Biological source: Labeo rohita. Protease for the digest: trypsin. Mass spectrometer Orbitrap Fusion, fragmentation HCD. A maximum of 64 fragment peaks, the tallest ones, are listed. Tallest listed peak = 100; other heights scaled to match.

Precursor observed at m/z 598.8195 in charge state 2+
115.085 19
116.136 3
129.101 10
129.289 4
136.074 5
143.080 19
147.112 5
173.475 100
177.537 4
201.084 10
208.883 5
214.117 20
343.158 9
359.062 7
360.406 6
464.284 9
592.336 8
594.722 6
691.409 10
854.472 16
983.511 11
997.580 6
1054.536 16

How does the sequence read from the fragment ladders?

The precursor has m/z 598.8195 and charge 2+, which gives a neutral mass of 1195.624 Da.

y ladder, read from the C-terminal end, beginning with water plus a proton (19.018):
y1 147.112: +128.094 = K
y? 464.284: +317.172 = residues left unassigned
y? 592.336: +128.052 = Q
y? 691.409: +99.073 = V
y? 854.472: +163.063 = Y
y? 983.511: +129.039 = E
y? 1054.536: +71.025 = A
What is left from the last y ion to MH+: 142.10 = residues left unassigned

b fragments, read from the N-terminus, starting with one proton (1.007):
b? 143.080: +142.073 = possibly A + A
b? 214.117: +71.037 = A
b? 343.158: +129.041 = E

That gives <142.073>AEYVQ<317.172>K; these steps do not settle the rest.

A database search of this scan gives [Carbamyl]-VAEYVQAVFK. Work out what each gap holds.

142.073 Da is [Carbamyl]-V, whose residues add up to 142.074.
317.172 Da is AVF, whose residues add up to 317.174.
Its calculated mass is 1195.624 Da, and the precursor gives 1195.624.

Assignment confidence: good
Ion assignments: 214.117 b2+ | 143.080 b1+ | 115.085 a1+ | 854.472 y7+ | 1054.536 y9+ | 983.511 y8+ | 691.409 y6+ | 201.084 int AE | 129.101 y1-H2O+ | 464.284 y4+ | 343.158 b3+ | 592.336 y5+ | 136.074 Imm-Y | 147.112 y1+